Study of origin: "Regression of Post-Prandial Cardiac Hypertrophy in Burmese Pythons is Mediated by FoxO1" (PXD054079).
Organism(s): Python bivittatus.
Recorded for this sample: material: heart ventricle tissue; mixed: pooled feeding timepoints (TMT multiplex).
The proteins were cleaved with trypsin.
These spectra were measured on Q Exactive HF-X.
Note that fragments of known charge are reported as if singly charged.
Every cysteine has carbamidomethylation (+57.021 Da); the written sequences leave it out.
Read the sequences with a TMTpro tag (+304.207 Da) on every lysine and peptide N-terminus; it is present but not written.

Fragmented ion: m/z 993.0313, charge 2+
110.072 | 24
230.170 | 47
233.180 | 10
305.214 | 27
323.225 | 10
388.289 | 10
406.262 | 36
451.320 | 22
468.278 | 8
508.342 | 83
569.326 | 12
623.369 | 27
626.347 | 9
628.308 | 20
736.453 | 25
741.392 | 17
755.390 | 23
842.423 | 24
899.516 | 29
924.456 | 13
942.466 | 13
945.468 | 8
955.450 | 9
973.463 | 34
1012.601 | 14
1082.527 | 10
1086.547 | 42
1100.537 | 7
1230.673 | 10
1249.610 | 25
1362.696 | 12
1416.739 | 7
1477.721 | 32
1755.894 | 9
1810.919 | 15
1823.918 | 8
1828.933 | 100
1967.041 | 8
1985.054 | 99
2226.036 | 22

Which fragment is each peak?
y(1) +K 451.320
y(2) +G 508.342
y(3) +D 623.369
y(4) +L 736.453
y(5) +Y 899.516
y(6) +L 1012.601
y(8) +SM 1230.673
y(10) +GE 1416.739
b(1) +T 406.262
b(2) +Y 569.326
b(3) +G 626.347
b(4) +E 755.390
b(5) +S 842.423
b(6) +M 973.463
b(7) +L 1086.547
b(8) +Y 1249.610
b(9) +L 1362.696
b(10) +D 1477.721
b(6)-18 955.450
a(6) 945.468
precursor 1985.054
intact tag 305.214

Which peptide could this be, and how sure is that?
TYGESMLYLDGK (confident, 99%)

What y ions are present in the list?
y1, y2, y3, y4, y5, y6, y8 and y10.

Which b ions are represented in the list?
b1, b2, b3, b4, b5, b6, b7, b8, b9 and b10.